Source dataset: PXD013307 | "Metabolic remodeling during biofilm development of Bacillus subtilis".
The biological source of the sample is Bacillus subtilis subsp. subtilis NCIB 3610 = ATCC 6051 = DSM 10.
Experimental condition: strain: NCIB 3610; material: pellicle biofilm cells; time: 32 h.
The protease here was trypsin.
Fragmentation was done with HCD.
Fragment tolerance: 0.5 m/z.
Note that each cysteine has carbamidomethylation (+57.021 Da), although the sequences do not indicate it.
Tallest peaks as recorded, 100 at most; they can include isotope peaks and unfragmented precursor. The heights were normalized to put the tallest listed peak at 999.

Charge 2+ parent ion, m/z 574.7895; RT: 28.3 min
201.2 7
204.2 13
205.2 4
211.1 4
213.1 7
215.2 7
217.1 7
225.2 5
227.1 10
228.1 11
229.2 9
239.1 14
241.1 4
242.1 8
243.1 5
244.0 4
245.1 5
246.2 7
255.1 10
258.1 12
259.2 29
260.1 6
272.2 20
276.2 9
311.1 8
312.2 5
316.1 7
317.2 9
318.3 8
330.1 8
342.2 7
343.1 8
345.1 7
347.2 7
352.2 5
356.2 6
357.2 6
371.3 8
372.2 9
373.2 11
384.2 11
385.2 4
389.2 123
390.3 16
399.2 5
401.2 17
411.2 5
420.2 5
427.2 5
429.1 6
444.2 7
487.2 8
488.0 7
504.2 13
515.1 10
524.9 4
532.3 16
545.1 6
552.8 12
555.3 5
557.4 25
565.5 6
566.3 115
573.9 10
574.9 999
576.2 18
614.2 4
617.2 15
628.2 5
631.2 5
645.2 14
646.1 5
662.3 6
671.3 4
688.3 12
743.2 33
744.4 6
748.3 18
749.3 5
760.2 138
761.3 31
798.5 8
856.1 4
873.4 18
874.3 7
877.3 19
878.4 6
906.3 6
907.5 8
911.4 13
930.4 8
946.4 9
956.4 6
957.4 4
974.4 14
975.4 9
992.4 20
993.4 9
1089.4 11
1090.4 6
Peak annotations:
y2: 276.2
y3: 389.2
y4: 504.2
y5: 617.2
y6: 748.3
y7: 877.3
y8: 992.4
b2: 272.2
b3: 401.2
b4: 532.3
b5: 645.2
b6: 760.2
b7: 873.4
b8: 974.4
y2-H2O: 258.1
y2-NH3: 259.2
y4-NH3: 487.2
b2-NH3: 255.1
b3-NH3: 384.2
b4-NH3: 515.1
b5-NH3: 628.2
b6-NH3: 743.2
b8-H2O: 956.4
a3: 373.2
y3 isotope: 390.3
b5 isotope: 646.1
b6-NH3 isotope: 744.4
y6 isotope: 749.3
b6 isotope: 761.3
b7 isotope: 874.3
y7 isotope: 878.4
b8 isotope: 975.4
y8 isotope: 993.4
Ranking:
* RDEMIDITR, 0.99
Modified residues: none | Molecular formula: C46H81N15O17S | Calculated mass: 1147.5656 Da | Matched intensity: 30% | Bond coverage: 8 of 8 | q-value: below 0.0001 | Source protein: UPF0047 protein YugU (yugU, O05243) | Location: 12-20 | Protein's organism: Bacillus subtilis | Observed mass: 1147.564 Da